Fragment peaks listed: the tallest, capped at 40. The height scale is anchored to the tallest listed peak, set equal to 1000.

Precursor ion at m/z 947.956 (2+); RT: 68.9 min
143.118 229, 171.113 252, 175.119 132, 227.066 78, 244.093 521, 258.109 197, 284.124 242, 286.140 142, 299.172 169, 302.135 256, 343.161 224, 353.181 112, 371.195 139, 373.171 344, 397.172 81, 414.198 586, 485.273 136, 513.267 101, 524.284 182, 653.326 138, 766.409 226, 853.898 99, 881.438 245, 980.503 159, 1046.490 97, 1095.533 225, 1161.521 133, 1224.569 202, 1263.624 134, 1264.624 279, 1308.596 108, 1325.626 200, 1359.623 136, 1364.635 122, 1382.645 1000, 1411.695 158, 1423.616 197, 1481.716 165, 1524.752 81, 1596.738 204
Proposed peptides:
1) AVQDVGTEDVDLETFTR (0.99)
Modified residues: none; Calculated monoisotopic mass: 1893.8956 Da; Share of listed intensity explained: 72%; Bond coverage: 13 of 16; Protein match: chorismate synthase (Esi_0031_0082, D8LKW5); Location: 202-218; Neutral mass: 1893.897 Da; Residues the ladder does not order: A1-V2, T14-T16
Peak labels:
a2	143.118
b2	171.113
y1	175.119
int. QD	244.093
b3	299.172
int. VQD	343.161
int. DVGT	373.171
b4-NH3	397.172
b4	414.198
a5	485.273
b5	513.267
y4	524.284
y5	653.326
y6	766.409
y15-H2O^2	853.898
y7	881.438
y8	980.503
y9	1095.533
y10	1224.569
y11-NH3	1308.596
y11	1325.626
y12-H2O	1364.635
y12	1382.645
y13	1481.716
y14	1596.738

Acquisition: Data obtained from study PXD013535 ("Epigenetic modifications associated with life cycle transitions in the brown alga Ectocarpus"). Taxonomy: Ectocarpus siliculosus. Sample details: strain: Ec32; material: histones from isolated nuclei; extract: acid-extracted histones, SDS-PAGE gel band, protease digest. Digestion of the proteins employed trypsin. Recorded with HCD fragmentation (instrument: Q Exactive HF-X).